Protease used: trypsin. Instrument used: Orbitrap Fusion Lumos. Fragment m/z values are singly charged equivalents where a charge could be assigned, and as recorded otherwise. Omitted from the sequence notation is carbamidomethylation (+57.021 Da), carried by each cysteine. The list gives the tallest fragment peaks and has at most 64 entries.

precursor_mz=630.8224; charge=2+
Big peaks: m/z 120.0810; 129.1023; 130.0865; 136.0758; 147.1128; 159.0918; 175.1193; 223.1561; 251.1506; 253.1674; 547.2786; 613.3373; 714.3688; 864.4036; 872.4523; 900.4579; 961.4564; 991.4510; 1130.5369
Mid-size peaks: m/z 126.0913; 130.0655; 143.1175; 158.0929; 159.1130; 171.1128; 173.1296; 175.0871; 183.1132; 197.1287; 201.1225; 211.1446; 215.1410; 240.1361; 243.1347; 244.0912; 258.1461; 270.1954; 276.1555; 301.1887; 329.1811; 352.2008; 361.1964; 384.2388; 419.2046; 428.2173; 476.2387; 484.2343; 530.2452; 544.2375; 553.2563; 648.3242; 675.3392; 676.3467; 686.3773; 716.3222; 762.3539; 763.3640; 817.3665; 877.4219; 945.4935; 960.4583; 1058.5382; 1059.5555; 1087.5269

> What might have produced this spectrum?
LRNW[Oxidation]QWWR
Match probability: 90%
Other possibilities: none

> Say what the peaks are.
158.0929 (y1-NH3+); 159.0918 (imm(W)); 175.1193 (y1+); 253.1674 (b2-NH3+); 270.1954 (b2+); 361.1964 (y2+); 384.2388 (b3+); 530.2452 (y3-NH3+); 547.2786 (y3+); 675.3392 (y4+); 686.3773 (a5+); 714.3688 (b5+); 872.4523 (a6+); 877.4219 (y5+); 900.4579 (b6+); 991.4510 (y6+); 1130.5369 (y7-NH3+)